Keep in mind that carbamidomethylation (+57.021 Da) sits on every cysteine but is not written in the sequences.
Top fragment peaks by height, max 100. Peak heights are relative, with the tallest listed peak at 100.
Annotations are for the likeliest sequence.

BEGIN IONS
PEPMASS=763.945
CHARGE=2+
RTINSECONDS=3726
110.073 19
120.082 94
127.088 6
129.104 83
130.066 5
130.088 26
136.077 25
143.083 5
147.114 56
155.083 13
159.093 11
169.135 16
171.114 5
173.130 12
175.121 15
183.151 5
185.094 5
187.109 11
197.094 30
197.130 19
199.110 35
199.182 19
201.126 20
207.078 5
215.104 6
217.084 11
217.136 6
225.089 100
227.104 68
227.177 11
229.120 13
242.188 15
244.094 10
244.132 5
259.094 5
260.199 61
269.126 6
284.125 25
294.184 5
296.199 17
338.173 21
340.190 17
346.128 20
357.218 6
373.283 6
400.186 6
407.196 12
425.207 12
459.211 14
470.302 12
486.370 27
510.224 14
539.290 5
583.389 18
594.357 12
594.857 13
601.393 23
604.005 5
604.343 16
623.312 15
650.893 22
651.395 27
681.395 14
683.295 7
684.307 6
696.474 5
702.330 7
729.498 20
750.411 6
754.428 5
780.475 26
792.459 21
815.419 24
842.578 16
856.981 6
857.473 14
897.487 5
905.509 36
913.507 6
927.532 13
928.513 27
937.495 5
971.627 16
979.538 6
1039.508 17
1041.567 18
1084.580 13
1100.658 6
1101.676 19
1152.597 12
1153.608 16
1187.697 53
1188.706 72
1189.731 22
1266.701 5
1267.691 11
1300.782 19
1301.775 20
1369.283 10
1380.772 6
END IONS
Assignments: 129.104 y1-H2O | 130.088 y1-NH3 | 147.114 y1 | 199.110 a2 | 227.104 b2 | 242.188 y2-H2O | 260.199 y2 | 340.190 b3 | 346.128 internal-SEE | 357.218 internal-LKD | 373.283 y3 | 459.211 internal-EISE | 470.302 internal-LKDL | 486.370 y4 | 583.389 y5-H2O | 594.357 y10^2 | 594.857 y10^2+i | 601.393 y5 | 650.893 y11^2 | 651.395 y11^2+i | 729.498 y6 | 842.578 y7 | 971.627 y8 | 1100.658 y9 | 1187.697 y10 | 1188.706 y10+i | 1267.691 b11 | 1300.782 y11 | 1301.775 y11+i | 1380.772 b12
Candidate peptides: {"PEISEELKDLILK": "99%"}
Chemical formula: C69H119N15O23 | Calculated monoisotopic mass: 1525.8603 Da | Share of listed intensity explained: 44% | Backbone bonds with an ion: 11 of 12 | Protein: Calcium/calmodulin-dependent protein kinase kinase 1 (CAMKK1, Q8N5S9) | Position in protein: 376-388 | Taxon: Homo sapiens | Order not fixed by the main ion series: P1-E2

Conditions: The sample originates from Homo sapiens. The fragments were produced by HCD.